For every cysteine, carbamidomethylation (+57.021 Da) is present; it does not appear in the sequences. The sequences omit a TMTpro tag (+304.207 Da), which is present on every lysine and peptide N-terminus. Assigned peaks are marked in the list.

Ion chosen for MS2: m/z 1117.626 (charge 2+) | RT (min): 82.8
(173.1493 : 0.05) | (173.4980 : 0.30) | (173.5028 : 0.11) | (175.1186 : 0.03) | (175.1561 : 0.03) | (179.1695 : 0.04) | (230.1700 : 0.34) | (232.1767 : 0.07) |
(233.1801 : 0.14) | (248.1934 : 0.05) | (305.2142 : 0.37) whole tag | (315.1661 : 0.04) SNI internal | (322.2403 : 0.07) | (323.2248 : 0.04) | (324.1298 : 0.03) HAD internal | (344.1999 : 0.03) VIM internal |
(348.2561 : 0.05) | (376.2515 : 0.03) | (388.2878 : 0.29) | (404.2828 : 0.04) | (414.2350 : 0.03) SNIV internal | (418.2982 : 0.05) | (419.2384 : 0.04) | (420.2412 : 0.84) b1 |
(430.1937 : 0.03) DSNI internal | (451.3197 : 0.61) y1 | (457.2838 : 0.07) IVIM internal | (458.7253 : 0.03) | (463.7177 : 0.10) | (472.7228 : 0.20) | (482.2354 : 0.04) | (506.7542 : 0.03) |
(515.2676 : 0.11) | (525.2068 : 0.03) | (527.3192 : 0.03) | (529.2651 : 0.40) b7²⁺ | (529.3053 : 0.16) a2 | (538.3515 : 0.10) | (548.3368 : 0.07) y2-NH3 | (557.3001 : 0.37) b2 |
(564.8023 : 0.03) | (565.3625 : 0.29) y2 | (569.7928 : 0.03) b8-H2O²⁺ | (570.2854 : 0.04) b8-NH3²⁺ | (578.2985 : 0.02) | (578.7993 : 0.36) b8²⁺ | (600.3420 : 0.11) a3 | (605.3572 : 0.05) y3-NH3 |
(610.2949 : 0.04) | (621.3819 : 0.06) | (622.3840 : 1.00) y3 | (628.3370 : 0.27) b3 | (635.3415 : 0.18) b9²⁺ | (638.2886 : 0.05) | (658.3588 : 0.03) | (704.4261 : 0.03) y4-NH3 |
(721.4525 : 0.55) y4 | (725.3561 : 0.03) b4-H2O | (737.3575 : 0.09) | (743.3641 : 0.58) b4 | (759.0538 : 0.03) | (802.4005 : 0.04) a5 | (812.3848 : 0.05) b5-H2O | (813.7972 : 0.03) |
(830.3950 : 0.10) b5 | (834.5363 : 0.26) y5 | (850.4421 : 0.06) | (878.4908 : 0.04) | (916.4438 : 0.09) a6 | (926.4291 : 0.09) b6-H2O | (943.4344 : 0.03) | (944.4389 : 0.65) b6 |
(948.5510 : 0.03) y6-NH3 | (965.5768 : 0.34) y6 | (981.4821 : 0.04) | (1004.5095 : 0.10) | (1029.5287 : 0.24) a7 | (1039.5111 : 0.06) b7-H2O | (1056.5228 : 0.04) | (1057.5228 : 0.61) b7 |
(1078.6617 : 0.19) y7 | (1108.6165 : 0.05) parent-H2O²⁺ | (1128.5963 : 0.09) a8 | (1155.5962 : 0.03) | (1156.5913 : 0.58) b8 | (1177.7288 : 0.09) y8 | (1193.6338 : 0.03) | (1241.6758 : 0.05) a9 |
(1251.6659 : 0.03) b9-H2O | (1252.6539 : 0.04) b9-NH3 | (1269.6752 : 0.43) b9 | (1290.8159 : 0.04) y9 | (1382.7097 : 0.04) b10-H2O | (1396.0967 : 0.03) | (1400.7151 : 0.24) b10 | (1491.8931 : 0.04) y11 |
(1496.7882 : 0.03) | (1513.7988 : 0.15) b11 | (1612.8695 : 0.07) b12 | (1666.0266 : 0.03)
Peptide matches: {"DHADSNIVIMLVGNK": 0.99}
Modified residues: only the fixed ones; Chemical formula: C85[13C]14H166N22[15N]4O29S; Explained intensity: 78%; Residues the ladder does not order: none

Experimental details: Organism of origin: Rattus norvegicus. The sample: material: whole brain. Protease for the digest: trypsin. The measurements used Orbitrap Fusion as the mass spectrometer and HCD for fragmentation.